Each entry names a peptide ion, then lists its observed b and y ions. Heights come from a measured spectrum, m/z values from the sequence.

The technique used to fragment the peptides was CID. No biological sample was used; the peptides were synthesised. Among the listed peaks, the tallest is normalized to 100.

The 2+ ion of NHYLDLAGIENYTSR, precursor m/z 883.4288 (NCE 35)
1591.739 [1] <b14>
1514.749 [33] <y13>
1403.659 [5] <b12>
1351.685 [34] <y12>
1240.596 [12] <b11>
1238.601 [36] <y11>
1126.553 [11] <b10>
1123.574 [34] <y10>
1010.490 [60] <y9>
997.510 [27] <b9>
939.453 [100] <y8>
827.405 [62] <b7>
826.407 [10] <y14^2>
769.348 [46] <y6>
757.878 [16] <y13^2>
756.367 [36] <b6>
752.857 [3] <b13^2>
702.333 [2] <b12^2>
643.283 [23] <b5>
640.305 [23] <y5>
528.257 [12] <b4>
526.262 [5] <y4>
442.717 [2] <b8^2>
415.172 [27] <b3>
363.199 [5] <y3>
262.151 [1] <y2>
252.109 [7] <b2>

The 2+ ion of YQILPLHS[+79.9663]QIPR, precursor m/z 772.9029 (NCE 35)
1273.634 [26] <b10>
1253.677 [6] <y10>
1160.550 [2] <b9>
1140.593 [9] <y9>
1032.491 [2] <b8>
1027.508 [100] <y8>
930.456 [28] <y7>
865.493 [9] <b7>
817.372 [7] <y6>
728.434 [18] <b6>
691.371 [3] <y11^2>
685.847 [6] <b11^2>
680.313 [14] <y5>
637.321 [14] <b10^2>
627.342 [19] <y10^2>
615.350 [5] <b5>
570.800 [10] <y9^2>
518.297 [15] <b4>
516.749 [1] <b8^2>
514.258 [16] <y8^2>
513.314 [24] <y4>
465.731 [16] <y7^2>
433.250 [4] <b7^2>
409.189 [3] <y6^2>
405.213 [53] <b3>
385.256 [6] <y3>
292.129 [49] <b2>
272.172 [27] <y2>

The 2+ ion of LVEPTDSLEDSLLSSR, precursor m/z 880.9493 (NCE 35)
1548.739 [9] <y14>
1499.748 [2] <b14>
1419.696 [75] <y13>
1412.716 [9] <b13>
1322.643 [5] <y12>
1299.631 [6] <b12>
1221.596 [12] <y11>
1186.547 [3] <b11>
1106.569 [28] <y10>
1099.515 [6] <b10>
1019.537 [17] <y9>
984.488 [6] <b9>
906.453 [40] <y8>
855.446 [8] <b8>
824.407 [3] <y15^2>
777.410 [28] <y7>
774.873 [32] <y14^2>
742.362 [5] <b7>
710.352 [100] <y13^2>
662.383 [23] <y6>
655.330 [8] <b6>
575.351 [8] <y5>
462.267 [20] <y4>
349.183 [28] <y3>
342.202 [9] <b3>
262.151 [3] <y2>

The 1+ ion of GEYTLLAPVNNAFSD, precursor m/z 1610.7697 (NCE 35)
1553.748 [1] <y14>
1477.732 [10] <b14>
1424.706 [4] <y13>
1390.700 [12] <b13>
1261.642 [3] <y12>
1243.632 [12] <b12>
1172.595 [5] <b11>
1160.595 [5] <y11>
1058.552 [3] <b10>
1047.510 [11] <y10>
944.509 [4] <b9>
934.427 [38] <y9>
863.389 [100] <y8>
845.440 [5] <b8>
748.388 [5] <b7>
667.268 [2] <y6>

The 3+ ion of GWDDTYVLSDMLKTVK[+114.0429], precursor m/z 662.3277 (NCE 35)
871.438 [100] <y14^2>
862.914 [8] <b15^2>
833.491 [1] <y6>
813.924 [6] <y13^2>
756.411 [4] <y12^2>
705.887 [4] <y11^2>
702.451 [2] <y5>
624.355 [4] <y10^2>
589.367 [3] <y4>
575.210 [3] <b5>
574.821 [2] <y9^2>
518.279 [1] <y8^2>
461.272 [2] <y3>
360.224 [1] <y2>
359.135 [2] <b3>
261.156 [4] <y1>
244.108 [8] <b2>

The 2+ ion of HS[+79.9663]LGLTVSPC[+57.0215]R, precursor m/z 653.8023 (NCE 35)
1169.538 [16] <y10>
1132.486 [8] <b10>
1002.540 [39] <y9>
972.455 [1] <b9>
889.456 [41] <y8>
875.402 [7] <b8>
832.435 [10] <y7>
788.370 [87] <b7>
719.350 [67] <y6>
689.302 [6] <b6>
618.303 [35] <y5>
588.254 [45] <b5>
585.273 [5] <y10^2>
566.746 [6] <b10^2>
519.234 [100] <y4>
501.774 [21] <y9^2>
475.170 [11] <b4>
438.205 [4] <b8^2>
432.202 [44] <y3>
418.149 [10] <b3>
416.721 [28] <y7^2>
394.689 [5] <b7^2>
360.179 [3] <y6^2>
345.155 [2] <b6^2>
335.150 [1] <y2>
305.065 [17] <b2>
294.631 [8] <b5^2>

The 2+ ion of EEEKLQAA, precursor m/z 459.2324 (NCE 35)
757.373 [13] <b6>
659.372 [25] <y6>
629.314 [4] <b5>
530.330 [22] <y5>
516.230 [4] <b4>
414.709 [33] <b7^2>
402.235 [47] <y4>
394.711 [11] <y7^2>
388.135 [2] <b3>
379.190 [4] <b6^2>
330.190 [5] <y6^2>
315.161 [4] <b5^2>
289.151 [25] <y3>
259.092 [9] <b2>
161.092 [100] <y2>

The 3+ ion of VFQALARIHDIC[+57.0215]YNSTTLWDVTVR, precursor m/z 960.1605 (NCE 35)
1842.869 [9] <y15>
1727.842 [10] <y14>
1701.853 [2] <b14>
1614.758 [23] <y13>
1587.810 [6] <b13>
1454.727 [27] <y12>
1424.747 [5] <b12>
1390.203 [10] <y23^2>
1352.681 [11] <b23^2>
1316.669 [19] <y22^2>
1303.147 [20] <b22^2>
1291.664 [48] <y11>
1264.716 [28] <b11>
1252.623 [59] <b21^2>
1217.121 [14] <y20^2>
1203.089 [31] <b20^2>
1177.621 [51] <y10>
1160.579 [53] <y19^2>
1151.632 [44] <b10>
1145.576 [27] <b19^2>
1125.060 [16] <y18^2>
1090.589 [51] <y9>
1052.536 [34] <b18^2>
1047.010 [12] <y17^2>
1036.605 [32] <b9>
995.994 [30] <b17^2>
990.468 [53] <y16^2>
989.541 [59] <y8>
945.470 [48] <b16^2>
921.938 [22] <y15^2>
899.546 [50] <b8>
894.946 [47] <b15^2>
888.494 [57] <y7>
864.425 [23] <y14^2>
851.430 [84] <b14^2>
807.883 [11] <y13^2>
794.409 [60] <b13^2>
786.462 [32] <b7>
775.410 [100] <y6>
727.867 [9] <y12^2>
712.877 [69] <b12^2>
646.336 [8] <y11^2>
632.862 [51] <b11^2>
630.361 [6] <b6>
589.330 [31] <y5>
576.320 [86] <b10^2>
559.324 [10] <b5>
518.806 [11] <b9^2>
495.274 [3] <y8^2>
474.303 [34] <y4>
450.277 [2] <b8^2>
446.240 [9] <b4>
444.751 [7] <y7^2>
375.203 [17] <b3>
295.169 [1] <y5^2>
274.187 [1] <y2>

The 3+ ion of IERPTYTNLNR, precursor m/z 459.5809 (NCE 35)
975.489 [4] <b8>
861.446 [9] <b7>
780.400 [3] <y6>
760.399 [41] <b6>
632.326 [47] <y10^2>
617.337 [49] <y5>
601.812 [8] <b10^2>
597.336 [32] <b5>
567.804 [100] <y9^2>
544.790 [32] <b9^2>
516.289 [89] <y4>
489.754 [11] <y8^2>
488.248 [34] <b8^2>
441.227 [24] <y7^2>
431.227 [89] <b7^2>
402.246 [57] <y3>
399.235 [11] <b3>
390.704 [9] <y6^2>
380.703 [37] <b6^2>
309.172 [33] <y5^2>
299.171 [7] <b5^2>
289.162 [38] <y2>
258.648 [10] <y4^2>
243.134 [20] <b2>
201.627 [5] <y3^2>
200.121 [2] <b3^2>
175.119 [2] <y1>

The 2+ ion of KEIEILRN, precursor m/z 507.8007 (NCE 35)
886.499 [89] <y7>
882.541 [2] <b7>
757.457 [100] <y6>
726.440 [4] <b6>
644.373 [50] <y5>
613.356 [7] <b5>
515.330 [26] <y4>
500.271 [33] <b4>
443.753 [2] <y7^2>
441.774 [25] <b7^2>
402.246 [23] <y3>
371.229 [11] <b3>
289.162 [10] <y2>
258.145 [8] <b2>

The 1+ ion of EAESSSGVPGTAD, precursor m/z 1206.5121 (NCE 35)
1073.475 [33] <b12>
1006.432 [2] <y11>
1002.437 [18] <b11>
901.390 [3] <b10>
877.390 [4] <y10>
844.368 [1] <b9>
790.358 [3] <y9>
747.316 [36] <b8>
703.326 [3] <y8>
648.247 [2] <b7>
616.294 [3] <y7>
559.272 [3] <y6>
460.204 [100] <y5>

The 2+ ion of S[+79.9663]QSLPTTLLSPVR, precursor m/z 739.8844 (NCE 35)
1304.650 [3] <b12>
1205.581 [2] <b11>
1183.704 [6] <y11>
1108.529 [4] <b10>
1096.672 [4] <y10>
1021.497 [4] <b9>
983.588 [100] <y9>
908.412 [5] <b8>
795.328 [2] <b7>
785.488 [5] <y7>
694.281 [16] <b6>
684.440 [37] <y6>
656.385 [5] <y12^2>
593.233 [15] <b5>
592.356 [6] <y11^2>
571.356 [14] <y5>
548.840 [5] <y10^2>
496.180 [13] <b4>
492.298 [3] <y9^2>
458.272 [32] <y4>
443.771 [2] <y8^2>
383.096 [7] <b3>
371.240 [11] <y3>
296.064 [6] <b2>

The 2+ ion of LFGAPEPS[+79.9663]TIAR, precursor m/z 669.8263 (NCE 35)
1093.497 [1] <b10>
1078.493 [13] <y10>
1021.471 [2] <y9>
980.412 [4] <b9>
950.434 [100] <y8>
853.382 [8] <y7>
724.339 [20] <y6>
627.286 [9] <y5>
615.314 [20] <b6>
613.284 [7] <y11^2>
539.750 [9] <y10^2>
511.239 [4] <y9^2>
486.271 [2] <b5>
475.721 [23] <y8^2>
460.288 [1] <y4>
427.194 [5] <y7^2>
389.218 [28] <b4>
362.673 [4] <y6^2>
359.240 [2] <y3>
318.181 [23] <b3>
261.160 [11] <b2>
246.156 [1] <y2>

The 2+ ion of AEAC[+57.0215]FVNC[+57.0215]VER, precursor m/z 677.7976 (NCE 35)
1180.476 [17] <b10>
1154.508 [22] <y9>
1083.471 [24] <y8>
1051.434 [13] <b9>
952.365 [6] <b8>
923.440 [86] <y7>
792.334 [11] <b7>
776.372 [84] <y6>
642.279 [8] <y10^2>
579.223 [27] <b5>
577.758 [100] <y9^2>
563.261 [34] <y4>
542.239 [44] <y8^2>
462.224 [3] <y7^2>
432.155 [17] <b4>
403.230 [16] <y3>
304.162 [17] <y2>
272.124 [10] <b3>
201.087 [5] <b2>